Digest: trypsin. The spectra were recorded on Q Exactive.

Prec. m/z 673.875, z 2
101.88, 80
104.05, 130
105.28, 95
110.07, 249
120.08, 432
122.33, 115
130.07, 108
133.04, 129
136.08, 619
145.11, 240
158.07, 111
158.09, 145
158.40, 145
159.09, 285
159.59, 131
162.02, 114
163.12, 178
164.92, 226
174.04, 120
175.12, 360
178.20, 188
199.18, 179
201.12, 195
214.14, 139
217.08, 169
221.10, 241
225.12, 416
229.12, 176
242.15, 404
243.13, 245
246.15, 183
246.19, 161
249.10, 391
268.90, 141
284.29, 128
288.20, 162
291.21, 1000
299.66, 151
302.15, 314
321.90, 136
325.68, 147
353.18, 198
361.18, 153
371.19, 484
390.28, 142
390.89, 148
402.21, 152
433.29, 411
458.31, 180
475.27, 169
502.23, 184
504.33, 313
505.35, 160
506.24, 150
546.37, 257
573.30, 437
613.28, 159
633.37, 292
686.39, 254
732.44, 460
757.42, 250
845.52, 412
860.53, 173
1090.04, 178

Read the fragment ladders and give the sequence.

Neutral precursor mass: 1345.735 Da, from m/z 673.875 at charge 2+.

From the C-terminus, the y series, with water plus one proton (19.018) as its origin:
y1 291.21: +272.19 = K(+144.10)
y2 390.28: +99.07 = V
y3 504.33: +114.05 = N
y4 633.37: +129.04 = E
y5 732.44: +99.07 = V
y6 845.52: +113.08 = L/I
Subtracting the last y ion from MH+: 501.22 = residues not identified by this step

b ions in order from the N-terminus, measured from a proton (1.007):
b2 243.13: +242.12 = a gap consistent with E + L/I
b3 371.19: +128.06 = Q
b4 502.23: +131.04 = M

What the steps support is {242.12}QMLVENVK(+144.10); they leave the rest open. L stands for leucine or isoleucine, which have the same mass.

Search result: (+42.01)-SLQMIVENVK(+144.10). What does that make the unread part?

242.12 = (+42.01)-SL (calculated 242.127)
The whole peptide comes to 1345.740 Da, against 1345.735 measured.

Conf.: 99%
Ions assigned: y1 (291.21), y2 (390.28), y3 (504.33), y4 (633.37), y5 (732.44), y6 (845.52), b2 (243.13), b3 (371.19), b4 (502.23), b2-H2O (225.12), b3-H2O (353.18), immonium M (104.05), intact tag (145.11)